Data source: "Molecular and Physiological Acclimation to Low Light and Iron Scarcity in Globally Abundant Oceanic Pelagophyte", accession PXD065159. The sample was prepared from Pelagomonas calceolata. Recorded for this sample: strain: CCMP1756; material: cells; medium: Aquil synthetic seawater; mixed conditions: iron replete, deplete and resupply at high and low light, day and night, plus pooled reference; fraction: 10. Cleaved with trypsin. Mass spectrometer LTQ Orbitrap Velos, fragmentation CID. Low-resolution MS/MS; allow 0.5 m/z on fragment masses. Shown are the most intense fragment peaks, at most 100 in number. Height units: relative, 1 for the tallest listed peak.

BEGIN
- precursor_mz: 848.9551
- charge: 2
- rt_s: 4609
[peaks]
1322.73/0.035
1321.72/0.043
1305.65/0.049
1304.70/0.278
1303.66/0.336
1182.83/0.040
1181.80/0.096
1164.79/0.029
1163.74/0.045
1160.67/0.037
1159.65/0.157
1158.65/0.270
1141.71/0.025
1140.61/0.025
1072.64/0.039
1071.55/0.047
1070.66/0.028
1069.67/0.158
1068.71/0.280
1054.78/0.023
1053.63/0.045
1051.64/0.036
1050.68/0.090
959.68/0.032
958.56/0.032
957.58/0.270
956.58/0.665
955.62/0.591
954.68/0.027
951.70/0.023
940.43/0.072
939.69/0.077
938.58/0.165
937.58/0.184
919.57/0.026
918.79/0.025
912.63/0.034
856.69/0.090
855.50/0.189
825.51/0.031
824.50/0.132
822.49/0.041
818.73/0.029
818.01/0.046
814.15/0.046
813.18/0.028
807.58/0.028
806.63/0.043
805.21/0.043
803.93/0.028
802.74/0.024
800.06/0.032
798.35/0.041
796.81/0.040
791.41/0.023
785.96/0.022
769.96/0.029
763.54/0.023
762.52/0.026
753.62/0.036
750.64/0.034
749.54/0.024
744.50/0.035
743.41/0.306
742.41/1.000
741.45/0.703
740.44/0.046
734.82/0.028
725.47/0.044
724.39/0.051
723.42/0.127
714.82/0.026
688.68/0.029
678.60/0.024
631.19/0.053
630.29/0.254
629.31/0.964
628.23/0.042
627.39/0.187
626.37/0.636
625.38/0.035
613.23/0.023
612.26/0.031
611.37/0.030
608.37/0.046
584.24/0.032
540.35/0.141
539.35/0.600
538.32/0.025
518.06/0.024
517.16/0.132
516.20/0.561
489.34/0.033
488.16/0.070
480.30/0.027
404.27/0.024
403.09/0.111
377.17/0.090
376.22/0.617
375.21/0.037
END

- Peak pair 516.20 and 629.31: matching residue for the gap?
  They sit 113.11 apart, and that matches leucine or isoleucine (L/I) (residue mass 113.08).

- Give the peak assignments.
  - a3, 375.21
- y1, 376.22
- y1+i, 377.17
- b3, 403.09
- b3+i, 404.27
- a4, 488.16
- b4, 516.20
- b4+i, 517.16
- y2, 539.35
- y2+i, 540.35
- y3-H2O, 608.37
- b5-H2O, 611.37
- b5-NH3, 612.26
- y3, 626.37
- y3+i, 627.39
- b5, 629.31
- b5+i, 630.29
- y4-H2O, 723.42
- y4, 741.45
- b6, 742.41
- b6+i, 743.41
- y5-H2O, 824.50
- b7, 855.50
- b7+i, 856.69
- y6-H2O, 937.58
- y6, 955.62
- b8, 956.58
- b8+i, 957.58
- y7-H2O, 1050.68
- b9-H2O, 1053.63
- b9-H2O+i, 1054.78
- y7, 1068.71
- y7+i, 1069.67
- b9, 1071.55
- b9+i, 1072.64
- b10-H2O, 1140.61
- b10, 1158.65
- b10+i, 1159.65
- y8-H2O, 1163.74
- y8, 1181.80
- y8+i, 1182.83
- b11-H2O, 1303.66
- b11-H2O+i, 1304.70
- b11, 1321.72
- b11+i, 1322.73

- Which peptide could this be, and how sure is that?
  [Acetyl]-MDNLLLLTDSYK[TMT6plex] (prob. 99%)

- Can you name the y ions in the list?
  y1, y2, y3, y4, y6, y7 and y8.